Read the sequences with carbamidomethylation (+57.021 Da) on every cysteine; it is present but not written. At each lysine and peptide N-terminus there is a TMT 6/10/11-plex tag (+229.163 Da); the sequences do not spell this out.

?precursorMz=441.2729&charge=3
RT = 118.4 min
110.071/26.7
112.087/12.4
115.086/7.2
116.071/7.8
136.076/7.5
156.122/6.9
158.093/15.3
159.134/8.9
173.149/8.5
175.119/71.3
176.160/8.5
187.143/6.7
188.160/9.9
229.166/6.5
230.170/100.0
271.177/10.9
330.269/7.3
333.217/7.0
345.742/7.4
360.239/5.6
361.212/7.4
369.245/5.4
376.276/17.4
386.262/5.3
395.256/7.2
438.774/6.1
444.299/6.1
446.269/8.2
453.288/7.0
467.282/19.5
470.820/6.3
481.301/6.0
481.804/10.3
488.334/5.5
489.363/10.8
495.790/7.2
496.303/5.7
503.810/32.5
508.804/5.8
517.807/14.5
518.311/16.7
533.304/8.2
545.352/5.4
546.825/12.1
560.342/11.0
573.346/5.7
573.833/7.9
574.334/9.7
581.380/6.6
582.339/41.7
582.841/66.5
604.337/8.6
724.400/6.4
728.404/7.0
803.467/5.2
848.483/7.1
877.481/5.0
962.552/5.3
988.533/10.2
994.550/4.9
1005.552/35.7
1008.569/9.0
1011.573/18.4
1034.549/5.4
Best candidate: MKASGTLR
Confidence: 99%
Chemical formula: C51[13C]8H106N14[15N]2O15S; Monoisotopic mass: 1320.7953 Da; Backbone bonds with an ion: 7 of 7; Taxon: Mus musculus; Precursor neutral mass: 1320.797 Da
Ion assignments:
y1: 175.119
y4: 446.269
y5: 533.304
y6: 604.337
y7++: 481.301
b1: 361.212
b3++: 395.256
b4++: 438.774
b5++: 467.282
b6++: 517.807
y1-NH3: 158.093
y2-NH3: 271.177
b6-H2O++: 508.804
a1: 333.217
imm(R-NH3): 112.087
intact tag: 230.170
b6++ M+1: 518.311

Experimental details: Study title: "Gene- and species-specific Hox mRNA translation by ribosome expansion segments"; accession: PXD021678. Biological source: Mus musculus. 4xS1m aptamer RNA affinity pulldown from cryomilled lysates, RNase A elution, reduction/alkylation, trypsin digestion, C18 desalting, TMT 6plex labelling; nano-UPLC C18 180 min gradient, Orbitrap Elite data-dependent top-15 HCD. The sample: strain: C3H/10T1/2; material: cell lysate; extract: 4xS1m aptamer RNA pulldown, RNase A eluate. Proteolysis was carried out with trypsin. MS instrument: LTQ Orbitrap Elite | fragmentation: HCD.